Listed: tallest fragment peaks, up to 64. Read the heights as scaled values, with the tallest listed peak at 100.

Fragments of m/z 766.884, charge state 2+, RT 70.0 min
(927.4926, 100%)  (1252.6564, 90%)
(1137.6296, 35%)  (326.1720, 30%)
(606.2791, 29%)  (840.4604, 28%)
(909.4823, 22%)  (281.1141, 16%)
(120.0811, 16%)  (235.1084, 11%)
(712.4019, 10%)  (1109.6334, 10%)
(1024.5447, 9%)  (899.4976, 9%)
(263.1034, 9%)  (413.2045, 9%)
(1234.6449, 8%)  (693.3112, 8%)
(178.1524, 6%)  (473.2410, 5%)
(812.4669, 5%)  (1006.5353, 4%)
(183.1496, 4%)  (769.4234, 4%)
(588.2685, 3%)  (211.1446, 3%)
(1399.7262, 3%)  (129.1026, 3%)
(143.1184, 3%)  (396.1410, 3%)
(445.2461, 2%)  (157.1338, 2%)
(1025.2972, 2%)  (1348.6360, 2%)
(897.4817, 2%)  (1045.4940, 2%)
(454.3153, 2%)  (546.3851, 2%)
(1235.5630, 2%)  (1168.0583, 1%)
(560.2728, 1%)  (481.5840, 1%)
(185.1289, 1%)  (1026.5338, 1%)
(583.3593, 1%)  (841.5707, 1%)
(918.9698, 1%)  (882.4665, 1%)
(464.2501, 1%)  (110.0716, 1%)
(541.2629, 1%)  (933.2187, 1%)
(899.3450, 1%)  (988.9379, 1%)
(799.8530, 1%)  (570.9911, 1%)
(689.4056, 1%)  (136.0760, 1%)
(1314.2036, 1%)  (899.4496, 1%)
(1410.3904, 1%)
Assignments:
| m/z | ion |
|---|---|
| 281.1141 | y2 +FD |
| 396.1410 | y3 +D |
| 606.2791 | y5 +PL |
| 693.3112 | y6 +S |
| 1235.5630 | y11 |
| 1348.6360 | y12 +L |
| 185.1289 | b2 +AL |
| 454.3153 | b4 +LR |
| 583.3593 | b5 +E |
| 712.4019 | b6 +E |
| 769.4234 | b7 +G |
| 840.4604 | b8 +A |
| 927.4926 | b9 +S |
| 464.2501 | b9++ |
| 1024.5447 | b10 +P |
| 1137.6296 | b11 +L |
| 1252.6564 | b12 +D |
| 1399.7262 | b13 +F |
| 263.1034 | y2-H2O |
| 588.2685 | y5-H2O |
| 909.4823 | b9-H2O |
| 1006.5353 | b10-H2O |
| 1234.6449 | b12-H2O |
| 157.1338 | a2 |
| 812.4669 | a8 |
| 899.4976 | a9 |
| 1109.6334 | a11 |
| 183.1496 | internal PL-CO |
| 211.1446 | internal PL |
| 326.1720 | internal PLD |
| 413.2045 | internal SPLD |
| 473.2410 | internal PLDF |
| 120.0811 | immonium F |
Candidate peptides: {"ALLREEGASPLDFD": "99%"}
Elemental formula: C67H105N17O24
Matched intensity: 90%
Cleavages seen: 12 of 13
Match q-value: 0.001
Protein: Vesicle-fusing ATPase (NSF, P46459)
Organism: Homo sapiens

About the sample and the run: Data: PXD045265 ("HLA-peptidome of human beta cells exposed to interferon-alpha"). Species of origin: Homo sapiens. These are peptides measured without any protease digest. Instrument = Q Exactive HF.